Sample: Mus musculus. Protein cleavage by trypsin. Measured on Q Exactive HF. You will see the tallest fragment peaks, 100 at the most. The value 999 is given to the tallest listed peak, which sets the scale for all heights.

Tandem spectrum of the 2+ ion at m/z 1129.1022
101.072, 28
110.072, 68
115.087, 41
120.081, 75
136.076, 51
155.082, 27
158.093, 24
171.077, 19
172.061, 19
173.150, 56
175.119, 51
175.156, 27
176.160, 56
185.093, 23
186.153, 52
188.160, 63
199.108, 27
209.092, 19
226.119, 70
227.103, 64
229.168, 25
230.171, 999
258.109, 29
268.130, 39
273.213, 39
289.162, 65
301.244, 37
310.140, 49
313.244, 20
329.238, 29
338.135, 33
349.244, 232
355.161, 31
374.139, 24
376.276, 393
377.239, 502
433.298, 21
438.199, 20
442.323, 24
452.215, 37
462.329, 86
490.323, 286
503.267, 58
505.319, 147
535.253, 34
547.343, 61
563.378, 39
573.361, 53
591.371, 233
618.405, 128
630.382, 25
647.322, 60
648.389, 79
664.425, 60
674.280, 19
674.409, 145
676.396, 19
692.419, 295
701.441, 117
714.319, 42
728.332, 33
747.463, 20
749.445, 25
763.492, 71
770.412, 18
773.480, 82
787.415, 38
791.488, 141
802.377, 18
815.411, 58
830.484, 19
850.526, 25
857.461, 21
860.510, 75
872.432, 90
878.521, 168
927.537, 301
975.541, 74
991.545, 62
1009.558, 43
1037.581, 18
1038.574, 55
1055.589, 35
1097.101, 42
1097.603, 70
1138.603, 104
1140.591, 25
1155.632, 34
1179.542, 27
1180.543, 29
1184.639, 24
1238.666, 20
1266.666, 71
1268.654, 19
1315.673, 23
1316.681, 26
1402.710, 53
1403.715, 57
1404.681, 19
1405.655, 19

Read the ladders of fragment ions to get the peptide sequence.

The precursor is at m/z 1129.1022, its charge is 2+, and its neutral mass is 2256.190 Da.

y series, reading in from the C-terminus, initial value water plus a proton (19.018):
y1 376.276: +357.258 = K(+229.16)
y2 505.319: +129.043 = E
y3 618.405: +113.086 = L/I
Subtract the last y ion from the whole peptide (MH+): 1638.79 = a gap that this step does not resolve

b series read N-terminus first; origin at a proton (1.007):
b1 377.239: +376.232 = F with the terminal +229.16
b2 490.323: +113.084 = L/I
b3 591.371: +101.048 = T
b4 692.419: +101.048 = T
b5 791.488: +99.069 = V
b6 878.521: +87.033 = S
b7 1009.558: +131.037 = M
b8 1138.603: +129.045 = E
b9 1266.666: +128.063 = Q

From b 1266.666, y 618.405 and the neutral mass: 373.13 = a gap that this step does not resolve

Partial sequence: [TMT6plex]-FLTTVSMEQ{373.13}LEK[TMT6plex]. I and L are not distinguished.

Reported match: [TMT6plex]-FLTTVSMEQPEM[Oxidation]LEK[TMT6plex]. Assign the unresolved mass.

- PEM[Oxidation]: calculated 373.131, observed 373.13
Peptide mass: 2256.179 Da (calculated).

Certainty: very strong
Annotation:
376.276 → y1
505.319 → y2
618.405 → y3
377.239 → b1
490.323 → b2
591.371 → b3
692.419 → b4
791.488 → b5
878.521 → b6
1009.558 → b7
1138.603 → b8
1266.666 → b9
701.441 → y4-CH4SO
830.484 → y5-CH4SO
927.537 → y6-CH4SO
1055.589 → y7-CH4SO
1184.639 → y8-CH4SO
1315.673 → y9-CH4SO
1402.710 → y10-CH4SO
573.361 → b3-H2O
674.409 → b4-H2O
773.480 → b5-H2O
860.510 → b6-H2O
349.244 → a1
462.329 → a2
563.378 → a3
664.425 → a4
763.492 → a5
850.526 → a6
1238.666 → a9
1097.101 → precursor-CH4SO++
199.108 → internal PE-CO
209.092 → internal PE-H2O
226.119 → internal QP
227.103 → internal PE
258.109 → internal EQ
355.161 → internal EQP
374.139 → internal PEM[Oxidation]
101.072 → immonium Q
120.081 → immonium F
230.171 → whole tag
1097.603 → precursor-CH4SO++ M+1
1316.681 → y9-CH4SO M+1
1403.715 → y10-CH4SO M+1